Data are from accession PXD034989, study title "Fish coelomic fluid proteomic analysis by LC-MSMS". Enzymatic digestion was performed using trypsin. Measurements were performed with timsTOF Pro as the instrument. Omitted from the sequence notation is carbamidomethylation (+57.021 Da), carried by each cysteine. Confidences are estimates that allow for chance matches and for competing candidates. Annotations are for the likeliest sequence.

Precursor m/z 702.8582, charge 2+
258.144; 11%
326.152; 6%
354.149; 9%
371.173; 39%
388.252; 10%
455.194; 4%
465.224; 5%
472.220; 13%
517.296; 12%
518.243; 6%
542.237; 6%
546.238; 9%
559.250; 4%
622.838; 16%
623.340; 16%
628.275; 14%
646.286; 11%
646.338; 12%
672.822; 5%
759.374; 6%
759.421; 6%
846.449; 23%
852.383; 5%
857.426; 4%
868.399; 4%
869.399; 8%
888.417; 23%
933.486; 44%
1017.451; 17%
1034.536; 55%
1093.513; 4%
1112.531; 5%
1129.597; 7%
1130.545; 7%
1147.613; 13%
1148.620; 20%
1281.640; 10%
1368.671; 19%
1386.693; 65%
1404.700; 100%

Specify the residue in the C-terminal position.
K (lysine).

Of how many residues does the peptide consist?
It has 12 residues.

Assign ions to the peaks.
{"y3 +LQK": 388.252, "y4 +E": 517.296, "y5 +E": 646.338, "y6 +L": 759.421, "y7 +S": 846.449, "y8 +S": 933.486, "y9 +T": 1034.536, "y10 +L": 1147.613, "y11(2+) +P": 622.838, "b3 +CPL": 371.173, "b4 +T": 472.220, "b5 +S": 559.250, "b6 +S": 646.286, "b7 +L": 759.374, "b8 +E": 888.417, "b9 +E": 1017.451, "b10 +L": 1130.545, "y2-NH3": 258.144, "y10-H2O": 1129.597, "b6-H2O": 628.275, "b10-H2O": 1112.531, "parent": 1404.700, "y11(2+)+i": 623.340}

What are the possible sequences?
CPLTSSLEELQK (secure, 99%)

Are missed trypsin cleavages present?
Count: 0.

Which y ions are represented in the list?
y3, y4, y5, y6, y7, y8, y9, y10 and y11.

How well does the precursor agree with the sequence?
The m/z calculates to 702.8556, so the error is +3.7 ppm.

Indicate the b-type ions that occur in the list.
b3, b4, b5, b6, b7, b8, b9 and b10.